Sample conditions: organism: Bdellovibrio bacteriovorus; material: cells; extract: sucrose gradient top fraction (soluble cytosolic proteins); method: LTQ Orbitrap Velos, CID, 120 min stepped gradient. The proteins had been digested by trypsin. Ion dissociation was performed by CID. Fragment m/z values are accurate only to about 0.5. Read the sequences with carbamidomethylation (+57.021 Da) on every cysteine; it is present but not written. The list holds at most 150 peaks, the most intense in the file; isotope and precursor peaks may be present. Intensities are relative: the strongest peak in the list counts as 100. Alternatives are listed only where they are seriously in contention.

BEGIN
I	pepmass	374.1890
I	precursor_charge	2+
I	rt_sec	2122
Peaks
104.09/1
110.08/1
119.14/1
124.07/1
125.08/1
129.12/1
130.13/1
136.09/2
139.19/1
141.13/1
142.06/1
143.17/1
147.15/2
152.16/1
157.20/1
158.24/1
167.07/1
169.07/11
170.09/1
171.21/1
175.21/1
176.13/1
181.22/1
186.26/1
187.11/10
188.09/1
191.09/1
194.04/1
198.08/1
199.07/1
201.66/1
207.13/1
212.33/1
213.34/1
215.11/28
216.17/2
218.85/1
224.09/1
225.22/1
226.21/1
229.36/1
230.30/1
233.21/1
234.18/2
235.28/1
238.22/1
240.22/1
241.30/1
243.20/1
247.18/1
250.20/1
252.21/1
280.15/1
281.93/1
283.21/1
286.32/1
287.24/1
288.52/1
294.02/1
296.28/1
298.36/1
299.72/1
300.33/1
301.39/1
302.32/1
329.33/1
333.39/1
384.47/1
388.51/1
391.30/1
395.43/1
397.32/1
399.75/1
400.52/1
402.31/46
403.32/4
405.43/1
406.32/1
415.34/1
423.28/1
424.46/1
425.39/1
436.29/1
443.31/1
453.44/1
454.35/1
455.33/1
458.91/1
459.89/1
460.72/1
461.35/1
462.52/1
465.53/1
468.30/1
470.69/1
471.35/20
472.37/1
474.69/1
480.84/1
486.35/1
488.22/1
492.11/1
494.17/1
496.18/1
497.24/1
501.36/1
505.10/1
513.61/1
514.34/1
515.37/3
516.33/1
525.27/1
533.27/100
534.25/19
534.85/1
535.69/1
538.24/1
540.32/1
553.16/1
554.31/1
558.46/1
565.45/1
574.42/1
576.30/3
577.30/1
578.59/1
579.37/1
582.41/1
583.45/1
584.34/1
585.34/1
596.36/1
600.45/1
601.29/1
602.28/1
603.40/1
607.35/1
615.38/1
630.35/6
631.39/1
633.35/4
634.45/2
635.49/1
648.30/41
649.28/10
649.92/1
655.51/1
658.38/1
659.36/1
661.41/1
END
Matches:
- VDMPASK, firm, 99%
Matched intensity: 77%
Bonds covered: 5 of 6
Protein's organism: Bdellovibrio bacteriovorus
Stretches of unproven order: P4-A5
Interpreted peaks: 533.27 (y_5) | 402.31 (y_4) | 648.30 (y_6) | 215.11 (b_2) | 534.25 (y_5 isotope) | 187.11 (a_2) | 649.28 (y_6 isotope) | 630.35 (y_6-H2O) | 403.32 (y_4 isotope) | 515.37 (y_5-H2O) | 234.18 (y_2) | 147.15 (y_1) | 631.39 (y_6-H2O isotope) | 516.33 (y_5-H2O isotope)